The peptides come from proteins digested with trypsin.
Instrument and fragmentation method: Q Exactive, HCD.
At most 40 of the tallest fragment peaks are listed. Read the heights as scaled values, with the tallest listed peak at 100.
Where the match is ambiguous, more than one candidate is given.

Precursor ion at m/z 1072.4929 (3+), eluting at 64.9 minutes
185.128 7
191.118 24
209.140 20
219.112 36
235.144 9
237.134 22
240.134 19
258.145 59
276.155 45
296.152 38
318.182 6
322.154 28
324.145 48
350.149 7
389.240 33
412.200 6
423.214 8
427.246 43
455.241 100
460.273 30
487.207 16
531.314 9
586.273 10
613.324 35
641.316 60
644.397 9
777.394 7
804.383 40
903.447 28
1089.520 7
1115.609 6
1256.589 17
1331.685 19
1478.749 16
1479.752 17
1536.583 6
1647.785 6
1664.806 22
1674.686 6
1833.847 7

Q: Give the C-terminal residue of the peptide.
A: K (lysine).

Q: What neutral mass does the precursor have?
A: Evaluating 3 × (m/z − 1.00728) gives 3214.457 Da.

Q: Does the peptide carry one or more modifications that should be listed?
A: Yes, modified as follows: oxidation on M11.

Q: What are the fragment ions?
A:
276.155,y(2)
389.240,y(3)
460.273,y(4)
531.314,y(5)
644.397,y(6)
1115.609,y(10)
1331.685,y(12)
1478.749,y(13)
1664.806,y(15)
219.112,b(2)
318.182,b(3)
455.241,b(4)
641.316,b(5)
804.383,b(6)
903.447,b(7)
1089.520,b(9)
258.145,y(2)-H2O
1647.785,y(15)-NH3
191.118,a(2)
427.246,a(4)
613.324,a(5)
185.128,LA internal
209.140,VH-CO internal
237.134,VH internal
296.152,HW-CO internal
322.154,WY-CO internal
324.145,HW internal
350.149,WY internal
423.214,VHW internal
487.207,HWY internal
586.273,VHWY internal
1479.752,y(13) isotope

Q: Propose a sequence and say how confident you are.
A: {"AFVHWYVGEGM(+15.99)EEGEFSEAREDLAALEK": "very strong, 99%"}

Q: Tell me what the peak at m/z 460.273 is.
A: The peak at m/z 460.273 is the ion y(4), which here means the last 4 residues (ALEK), charge 1+.